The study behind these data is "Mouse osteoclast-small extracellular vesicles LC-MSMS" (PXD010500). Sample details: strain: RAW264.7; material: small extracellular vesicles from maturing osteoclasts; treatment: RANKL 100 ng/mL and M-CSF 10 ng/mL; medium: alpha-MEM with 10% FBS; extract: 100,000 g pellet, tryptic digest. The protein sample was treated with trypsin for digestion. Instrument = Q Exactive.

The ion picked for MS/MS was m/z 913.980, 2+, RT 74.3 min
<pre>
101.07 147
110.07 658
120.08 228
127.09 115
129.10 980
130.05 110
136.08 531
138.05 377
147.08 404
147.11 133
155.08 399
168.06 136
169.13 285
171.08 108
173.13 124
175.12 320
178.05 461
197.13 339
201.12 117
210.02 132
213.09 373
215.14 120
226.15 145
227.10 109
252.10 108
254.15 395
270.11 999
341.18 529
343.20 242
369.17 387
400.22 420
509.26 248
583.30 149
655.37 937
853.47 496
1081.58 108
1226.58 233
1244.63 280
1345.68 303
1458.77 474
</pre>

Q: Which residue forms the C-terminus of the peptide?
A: Lysine, K.

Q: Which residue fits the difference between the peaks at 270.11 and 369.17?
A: The gap amounts to 99.06; the matching residue is valine (V) at residue mass 99.07.

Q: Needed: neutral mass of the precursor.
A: It is 1825.945 Da, since (m/z − 1.00728) × 2 gives that value.

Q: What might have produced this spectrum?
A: DPGVITYDLPTPPGEKK - secure, 99%

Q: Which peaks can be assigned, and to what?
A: 147.11: y1, 655.37: y6, 853.47: y8, 1081.58: y10, 1244.63: y11, 1345.68: y12, 1458.77: y13, 213.09: b2, 270.11: b3, 369.17: b4, 583.30: b6, 129.10: y1-H2O, 252.10: b3-H2O, 341.18: a4, 127.09: int. PG-CO, 155.08: int. PG, 197.13: int. IT-H2O, 215.14: int. IT, 254.15: int. PGV, 509.26: int. PPGEK, 136.08: immonium Y

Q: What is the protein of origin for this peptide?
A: Valine--tRNA ligase (Vars1, Q9Z1Q9), residues 273 to 289.

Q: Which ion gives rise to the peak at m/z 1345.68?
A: Ion: y12. m/z: 1345.68. Corresponds to the last 12 residues (TYDLPTPPGEKK), charge 1+.

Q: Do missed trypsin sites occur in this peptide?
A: The enzyme failed to cut after K16, giving a count of 1.

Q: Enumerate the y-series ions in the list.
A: y1, y6, y8, y10, y11, y12 and y13.